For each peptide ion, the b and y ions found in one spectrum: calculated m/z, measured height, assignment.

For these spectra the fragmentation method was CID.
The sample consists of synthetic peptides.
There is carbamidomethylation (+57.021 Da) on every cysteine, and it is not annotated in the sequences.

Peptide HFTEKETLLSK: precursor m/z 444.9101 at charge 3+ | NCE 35
143.071 <2> = b2^2
147.113 <115> = y1
234.145 <435> = y2
258.116 <46> = b4^2
281.184 <25> = y5^2
285.135 <582> = b2
322.164 <49> = b5^2
345.705 <16> = y6^2
347.229 <355> = y3
386.685 <696> = b6^2
409.753 <291> = y7^2
437.209 <134> = b7^2
460.313 <250> = y4
474.274 <21> = y8^2
493.751 <136> = b8^2
515.225 <707> = b4
524.798 <539> = y9^2
550.293 <191> = b9^2
561.361 <1000> = y5
593.809 <229> = b10^2
598.332 <999> = y10^2
643.320 <352> = b5
690.403 <697> = y6
772.362 <44> = b6
818.498 <46> = y7
873.410 <7> = b7
947.541 <13> = y8
986.494 <11> = b8
1048.589 <2> = y9

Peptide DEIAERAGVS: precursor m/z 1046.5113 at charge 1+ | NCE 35
358.161 <12> = b3
429.198 <12> = b4
489.278 <125> = y5
558.241 <17> = b5
618.321 <24> = y6
689.358 <18> = y7
714.342 <112> = b6
785.379 <36> = b7
802.442 <369> = y8
842.400 <171> = b8
931.484 <1000> = y9
941.469 <476> = b9

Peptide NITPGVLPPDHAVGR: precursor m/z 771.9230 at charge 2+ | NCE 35
228.134 <29> = b2
232.140 <5> = y2
329.182 <48> = b3
331.209 <11> = y3
376.196 <8> = y7^2
402.246 <12> = y4
424.722 <30> = y8^2
426.235 <4> = b4
481.264 <25> = y9^2
483.256 <8> = b5
539.305 <58> = y5
559.309 <28> = y11^2
571.304 <5> = b11^2
582.325 <63> = b6
606.822 <8> = b12^2
607.836 <1000> = y12^2
654.332 <26> = y6
656.356 <11> = b13^2
658.359 <235> = y13^2
695.409 <219> = b7
751.385 <49> = y7
792.461 <12> = b8
848.437 <766> = y8
889.514 <5> = b9
961.521 <229> = y9
1004.541 <17> = b10
1060.590 <20> = y10
1117.611 <21> = y11
1141.600 <13> = b11
1212.637 <10> = b12
1214.664 <290> = y12
1311.706 <15> = b13
1315.712 <25> = y13
1368.727 <11> = b14